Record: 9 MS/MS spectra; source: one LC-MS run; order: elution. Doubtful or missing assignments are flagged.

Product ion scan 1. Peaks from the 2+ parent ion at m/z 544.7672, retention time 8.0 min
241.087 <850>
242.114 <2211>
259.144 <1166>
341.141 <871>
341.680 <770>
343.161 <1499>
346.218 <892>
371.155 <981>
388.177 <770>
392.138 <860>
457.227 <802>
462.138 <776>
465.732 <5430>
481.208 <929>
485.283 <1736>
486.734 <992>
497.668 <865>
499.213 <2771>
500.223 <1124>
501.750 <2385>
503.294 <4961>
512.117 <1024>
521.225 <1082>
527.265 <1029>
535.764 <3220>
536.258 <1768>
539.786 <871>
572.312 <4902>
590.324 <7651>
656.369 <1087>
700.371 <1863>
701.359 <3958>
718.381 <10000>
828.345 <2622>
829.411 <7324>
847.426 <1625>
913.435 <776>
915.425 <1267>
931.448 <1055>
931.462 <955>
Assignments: [(503.29, "y5"), (590.32, "y6 +S"), (718.38, "y7 +Q"), (847.43, "y8 +E"), (465.73, "y9++ +T(-18.01)"), (242.11, "b3 +SAT(-18.01)"), (371.16, "b4 +E"), (499.21, "b5 +Q"), (485.28, "y5-H2O"), (572.31, "y6-H2O"), (700.37, "y7-H2O"), (701.36, "y7-NH3"), (829.41, "y8-H2O"), (913.44, "y9-NH3"), (481.21, "b5-H2O"), (343.16, "a4"), (535.76, "precursor-H2O++"), (536.26, "precursor-NH3++")]
Best candidate: SAT(-18.01)EQSGTGIR (confidence 0.65); alternatively SATE(-18.01)QSGTGIR (confidence 0.15); alternatively S(-18.01)ATEQSGTGIR (confidence 0.10)
Protein's organism: Homo sapiens

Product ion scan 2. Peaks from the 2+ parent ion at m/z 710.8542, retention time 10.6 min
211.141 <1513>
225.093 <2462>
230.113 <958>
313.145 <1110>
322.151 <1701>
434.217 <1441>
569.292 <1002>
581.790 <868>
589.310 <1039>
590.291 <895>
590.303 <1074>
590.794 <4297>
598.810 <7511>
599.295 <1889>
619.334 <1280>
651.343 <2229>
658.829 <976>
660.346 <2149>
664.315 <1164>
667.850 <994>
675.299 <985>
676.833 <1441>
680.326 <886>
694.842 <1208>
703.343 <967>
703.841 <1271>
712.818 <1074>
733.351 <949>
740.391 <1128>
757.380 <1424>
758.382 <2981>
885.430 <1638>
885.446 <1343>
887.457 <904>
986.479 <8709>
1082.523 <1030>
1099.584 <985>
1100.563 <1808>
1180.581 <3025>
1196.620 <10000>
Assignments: [(757.38, "y7"), (885.43, "y8 +Q"), (986.48, "y9 +T"), (1099.58, "y10 +L"), (1196.62, "y11 +P"), (598.81, "y11++"), (322.15, "b3 +SHP"), (434.22, "y8-H2O++"), (1082.52, "y10-NH3"), (590.30, "y11-NH3++"), (658.83, "y12-NH3++"), (733.35, "b7-H2O"), (230.11, "int. TQ")]
Best candidate: SHPLTQSAVMGHR (confidence 0.90)
Protein's organism: Homo sapiens
Residues the ladder does not order: S1-H2, S7-R13

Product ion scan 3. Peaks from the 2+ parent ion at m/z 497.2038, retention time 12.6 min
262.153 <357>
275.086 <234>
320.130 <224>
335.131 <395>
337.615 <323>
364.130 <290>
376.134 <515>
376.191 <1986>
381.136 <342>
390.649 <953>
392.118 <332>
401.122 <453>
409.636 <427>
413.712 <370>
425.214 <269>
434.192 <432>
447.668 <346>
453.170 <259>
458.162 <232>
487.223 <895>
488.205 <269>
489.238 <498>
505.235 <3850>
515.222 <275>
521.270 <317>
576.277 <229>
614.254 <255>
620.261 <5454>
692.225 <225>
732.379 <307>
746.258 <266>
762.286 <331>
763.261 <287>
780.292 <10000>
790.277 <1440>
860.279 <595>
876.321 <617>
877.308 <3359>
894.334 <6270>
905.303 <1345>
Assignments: [(262.15, "y2 +SR"), (376.19, "y3 +N"), (505.24, "y4 +E"), (620.26, "y5 +D"), (780.29, "y6 +C(+57.02)"), (390.65, "y6++"), (894.33, "y7 +N"), (447.67, "y7++"), (487.22, "y4-H2O"), (762.29, "y6-H2O"), (763.26, "y6-NH3"), (876.32, "y7-H2O"), (877.31, "y7-NH3")]
Best candidate: VNC(+57.02)DENSR (confidence 0.99)
Protein's organism: Homo sapiens
Residues the ladder does not order: S7-R8

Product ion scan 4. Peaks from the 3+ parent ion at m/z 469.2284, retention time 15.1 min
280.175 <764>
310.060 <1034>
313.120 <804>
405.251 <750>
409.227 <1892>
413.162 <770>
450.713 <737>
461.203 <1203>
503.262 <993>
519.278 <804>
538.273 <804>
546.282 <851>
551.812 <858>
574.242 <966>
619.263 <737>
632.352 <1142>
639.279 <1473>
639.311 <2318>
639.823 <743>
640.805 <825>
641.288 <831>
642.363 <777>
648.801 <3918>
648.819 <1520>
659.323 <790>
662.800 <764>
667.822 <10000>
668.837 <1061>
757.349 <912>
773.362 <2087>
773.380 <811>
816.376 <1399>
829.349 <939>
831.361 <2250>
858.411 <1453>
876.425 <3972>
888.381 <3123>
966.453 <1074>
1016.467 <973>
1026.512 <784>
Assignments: [(519.28, "y5"), (632.35, "y6 +I"), (876.43, "y8 +DE"), (546.28, "y10++ +SK"), (639.31, "y12++ +N(+0.98)A"), (667.82, "y13++ +G"), (858.41, "y8-H2O")]
Best candidate: AGN(+0.98)ASKDEIDSAVK (confidence 0.85)
Protein's organism: Homo sapiens
Residues the ladder does not order: N3-A4, S5-K6, D7-E8, D10-K14

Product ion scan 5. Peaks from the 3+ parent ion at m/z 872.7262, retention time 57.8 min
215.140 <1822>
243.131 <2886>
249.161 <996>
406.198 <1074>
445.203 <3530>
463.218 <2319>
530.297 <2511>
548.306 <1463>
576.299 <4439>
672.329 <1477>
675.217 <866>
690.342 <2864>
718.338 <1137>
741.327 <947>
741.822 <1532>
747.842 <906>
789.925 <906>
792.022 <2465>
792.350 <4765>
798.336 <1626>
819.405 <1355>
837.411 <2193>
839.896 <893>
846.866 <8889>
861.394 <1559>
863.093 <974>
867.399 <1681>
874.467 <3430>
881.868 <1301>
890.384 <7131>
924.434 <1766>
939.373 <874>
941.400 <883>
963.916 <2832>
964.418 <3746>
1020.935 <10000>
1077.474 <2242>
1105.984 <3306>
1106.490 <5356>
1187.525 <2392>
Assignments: [(939.37, "y9"), (798.34, "y15++"), (846.87, "y16++ +P"), (890.38, "y17++ +S"), (963.92, "y18++ +F"), (1020.94, "y19++ +N"), (1077.47, "y20++ +I"), (1105.98, "y21++ +G"), (1187.53, "y22++ +Y"), (243.13, "b2 +EI"), (406.20, "b3 +Y"), (463.22, "b4 +G"), (576.30, "b5 +I"), (690.34, "b6 +N"), (837.41, "b7 +F"), (924.43, "b8 +S"), (1106.49, "y11-NH3"), (881.87, "y17-NH3++"), (445.20, "b4-H2O"), (672.33, "b6-H2O"), (819.41, "b7-H2O"), (215.14, "a2"), (548.31, "a5"), (964.42, "y18++ isotope")]
Best candidate: EIYGINFSPN(+0.98)GYHIATGSGDNTC(+57.02)K (confidence 0.80)

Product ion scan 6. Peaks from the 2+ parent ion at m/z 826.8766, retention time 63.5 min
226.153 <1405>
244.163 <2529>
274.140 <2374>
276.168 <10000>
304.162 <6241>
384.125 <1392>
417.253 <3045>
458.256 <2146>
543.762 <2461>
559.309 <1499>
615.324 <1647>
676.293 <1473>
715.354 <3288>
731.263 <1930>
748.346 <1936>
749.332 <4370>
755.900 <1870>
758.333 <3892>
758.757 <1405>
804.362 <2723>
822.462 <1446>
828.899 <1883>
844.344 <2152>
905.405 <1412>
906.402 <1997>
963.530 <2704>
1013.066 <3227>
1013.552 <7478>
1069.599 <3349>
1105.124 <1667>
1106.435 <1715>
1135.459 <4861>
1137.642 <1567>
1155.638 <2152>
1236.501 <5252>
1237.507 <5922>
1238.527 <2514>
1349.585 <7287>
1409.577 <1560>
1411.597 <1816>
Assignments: [(244.16, "y2 +PK"), (758.33, "y6"), (905.41, "y7 +F"), (1135.46, "y9 +DD"), (1236.50, "y10 +T"), (1349.59, "y11 +I"), (304.16, "b2 +(+57.02)-VF"), (417.25, "b3 +I"), (748.35, "b6 +TDD"), (1409.58, "b11"), (226.15, "y2-H2O"), (615.32, "b5-H2O"), (276.17, "a2"), (1237.51, "y10 isotope")]
Best candidate: (+57.02)-VFITDDFHDMMPK (confidence 0.65)

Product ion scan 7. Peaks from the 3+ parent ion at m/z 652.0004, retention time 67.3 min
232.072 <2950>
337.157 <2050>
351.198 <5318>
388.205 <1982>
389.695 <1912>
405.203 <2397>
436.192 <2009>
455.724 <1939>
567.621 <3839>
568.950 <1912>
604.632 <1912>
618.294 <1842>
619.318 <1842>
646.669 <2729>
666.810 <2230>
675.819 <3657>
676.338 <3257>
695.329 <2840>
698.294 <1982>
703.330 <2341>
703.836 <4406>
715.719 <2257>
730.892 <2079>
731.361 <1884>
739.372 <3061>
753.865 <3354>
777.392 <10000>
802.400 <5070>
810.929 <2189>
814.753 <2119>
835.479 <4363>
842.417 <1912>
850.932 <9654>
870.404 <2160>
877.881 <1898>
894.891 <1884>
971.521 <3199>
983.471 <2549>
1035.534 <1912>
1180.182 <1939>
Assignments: [(351.20, "y3 +FGK"), (971.52, "y9"), (777.39, "y14++"), (850.93, "y15++ +F"), (567.62, "y15+++"), (983.47, "b8"), (703.33, "b12++"), (802.40, "b14++ +VV"), (842.42, "y15-NH3++")]
Best candidate: (+26.02)-VQFHTC(+57.02)AIHDLGVVFGK (confidence 0.30)

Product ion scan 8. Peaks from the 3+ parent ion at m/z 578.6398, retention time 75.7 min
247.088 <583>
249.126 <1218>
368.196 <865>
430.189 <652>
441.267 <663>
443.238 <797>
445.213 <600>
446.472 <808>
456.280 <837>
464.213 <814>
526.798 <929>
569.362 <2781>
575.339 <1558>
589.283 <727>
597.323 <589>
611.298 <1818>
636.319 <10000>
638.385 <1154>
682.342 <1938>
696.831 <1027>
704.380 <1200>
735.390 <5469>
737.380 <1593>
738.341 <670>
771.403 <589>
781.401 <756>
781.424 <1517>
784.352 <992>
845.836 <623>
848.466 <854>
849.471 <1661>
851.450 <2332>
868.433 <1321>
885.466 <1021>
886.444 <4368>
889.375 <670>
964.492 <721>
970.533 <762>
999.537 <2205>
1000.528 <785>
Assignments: [(636.32, "y5"), (735.39, "y6 +V"), (368.20, "y6++"), (848.47, "y7 +L"), (456.28, "b4"), (569.36, "b5 +L"), (886.44, "b8 +SN(+0.98)D"), (999.54, "b9 +L"), (638.39, "b6-H2O"), (868.43, "b8-H2O"), (441.27, "int. LDVL")]
Best candidate: KLDVLSN(+0.98)DLVMNMLK (confidence 0.85)
Protein's organism: Homo sapiens
Residues the ladder does not order: K1-V4, S6-D8, M11-K15

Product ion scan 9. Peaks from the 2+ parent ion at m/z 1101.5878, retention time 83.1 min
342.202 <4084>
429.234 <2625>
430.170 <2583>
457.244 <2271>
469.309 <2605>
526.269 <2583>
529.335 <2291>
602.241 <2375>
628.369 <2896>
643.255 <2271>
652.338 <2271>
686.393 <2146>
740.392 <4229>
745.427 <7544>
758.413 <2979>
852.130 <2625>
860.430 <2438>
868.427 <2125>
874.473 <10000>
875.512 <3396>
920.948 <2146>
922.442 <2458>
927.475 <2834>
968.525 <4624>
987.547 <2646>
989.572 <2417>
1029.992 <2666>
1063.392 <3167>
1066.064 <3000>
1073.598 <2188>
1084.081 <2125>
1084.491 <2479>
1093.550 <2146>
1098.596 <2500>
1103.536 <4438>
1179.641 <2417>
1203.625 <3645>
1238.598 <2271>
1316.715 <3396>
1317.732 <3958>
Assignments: [(745.43, "y6"), (874.47, "y7 +E"), (987.55, "y8 +I"), (1203.63, "y10 +SE"), (1316.72, "y11 +L"), (342.20, "b3 +EVL"), (1098.60, "y9-H2O"), (868.43, "b8-H2O")]
Best candidate: EVLNSITELSEIEPNVFLR (confidence 0.90)
Protein's organism: Homo sapiens
Residues the ladder does not order: E1-L3, N4-E8, S10-E11, P14-R19

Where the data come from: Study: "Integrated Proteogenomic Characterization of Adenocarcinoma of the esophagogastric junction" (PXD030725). The sample under study is from Homo sapiens. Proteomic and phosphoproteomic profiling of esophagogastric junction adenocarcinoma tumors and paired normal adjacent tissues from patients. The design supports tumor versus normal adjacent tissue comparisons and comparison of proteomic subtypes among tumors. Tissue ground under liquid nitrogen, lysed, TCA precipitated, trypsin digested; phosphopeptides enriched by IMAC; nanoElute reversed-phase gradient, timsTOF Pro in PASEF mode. Sample details: material: esophagogastric junction tissue. Cleaved with trypsin.